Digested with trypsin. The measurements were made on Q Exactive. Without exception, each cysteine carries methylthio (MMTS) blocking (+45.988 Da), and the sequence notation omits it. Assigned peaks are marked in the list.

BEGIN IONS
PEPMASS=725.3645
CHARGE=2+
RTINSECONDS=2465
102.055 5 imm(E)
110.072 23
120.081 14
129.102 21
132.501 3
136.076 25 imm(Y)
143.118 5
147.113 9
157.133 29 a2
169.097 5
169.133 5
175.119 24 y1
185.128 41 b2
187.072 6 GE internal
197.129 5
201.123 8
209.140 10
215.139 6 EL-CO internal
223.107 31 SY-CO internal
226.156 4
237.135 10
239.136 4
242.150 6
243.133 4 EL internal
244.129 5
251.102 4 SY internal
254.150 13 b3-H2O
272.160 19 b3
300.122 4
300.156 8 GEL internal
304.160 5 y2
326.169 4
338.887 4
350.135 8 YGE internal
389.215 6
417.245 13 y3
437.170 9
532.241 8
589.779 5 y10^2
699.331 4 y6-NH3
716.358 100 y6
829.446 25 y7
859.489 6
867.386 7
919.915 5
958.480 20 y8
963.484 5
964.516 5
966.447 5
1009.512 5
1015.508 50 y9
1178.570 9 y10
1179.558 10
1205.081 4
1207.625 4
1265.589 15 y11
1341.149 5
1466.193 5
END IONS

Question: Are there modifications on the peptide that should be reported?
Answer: No, none.

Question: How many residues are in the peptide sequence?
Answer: 13 residues long.

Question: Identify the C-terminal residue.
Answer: R = arginine.

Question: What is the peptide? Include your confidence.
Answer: LASYGELPSDIER (99%)

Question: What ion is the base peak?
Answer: At m/z 716.358: y6, corresponding to the last 6 residues (PSDIER), charge 1+.

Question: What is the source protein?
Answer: LOW QUALITY PROTEIN: microtubule-actin cross-linking factor 1, isoforms 1/2/3/5 (LOC103512109, A0A3Q0J321), residues 1326 to 1338.

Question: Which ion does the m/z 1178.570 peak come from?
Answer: m/z 1178.570: y10, the last 10 residues (YGELPSDIER), charge 1+.